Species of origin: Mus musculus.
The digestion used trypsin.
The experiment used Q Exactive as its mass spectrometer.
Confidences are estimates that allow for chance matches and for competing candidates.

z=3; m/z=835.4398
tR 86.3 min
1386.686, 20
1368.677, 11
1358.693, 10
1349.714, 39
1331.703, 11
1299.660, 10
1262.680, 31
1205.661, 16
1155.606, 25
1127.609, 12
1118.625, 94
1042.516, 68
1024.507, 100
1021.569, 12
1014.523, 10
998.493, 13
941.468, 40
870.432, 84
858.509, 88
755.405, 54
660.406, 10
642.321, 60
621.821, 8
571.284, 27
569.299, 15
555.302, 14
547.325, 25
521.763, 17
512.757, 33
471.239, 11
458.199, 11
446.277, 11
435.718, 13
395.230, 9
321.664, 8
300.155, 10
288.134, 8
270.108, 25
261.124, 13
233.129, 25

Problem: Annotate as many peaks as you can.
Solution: 446.277 is y3 | 547.325 is y4 | 660.406 is y5 | 858.509 is y7 | 1021.569 is y8 | 1118.625 is y9 | 1205.661 is y10 | 1262.680 is y11 | 1349.714 is y12 | 458.199 is b4 | 571.284 is b5 | 642.321 is b6 | 321.664 is b6^2 | 755.405 is b7 | 870.432 is b8 | 435.718 is b8^2 | 941.468 is b9 | 471.239 is b9^2 | 1042.516 is b10 | 521.763 is b10^2 | 1155.606 is b11 | 621.821 is b12^2 | 1299.660 is b13 | 1386.686 is b14 | 1331.703 is y12-18 | 1024.507 is b10-18 | 512.757 is b10-18^2 | 569.299 is b11-18^2 | 1368.677 is b14-18 | 1014.523 is a10 | 1127.609 is a11 | 1358.693 is a14 | 233.129 is int PY-28 | 261.124 is int PY | 288.134 is int TW | 300.155 is int ALD

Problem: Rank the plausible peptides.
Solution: {"RGDEIALDATISGSPYPTITWIK": 0.99}

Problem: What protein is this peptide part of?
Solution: Titin (Ttn, A2ASS6), residues 16482 to 16504.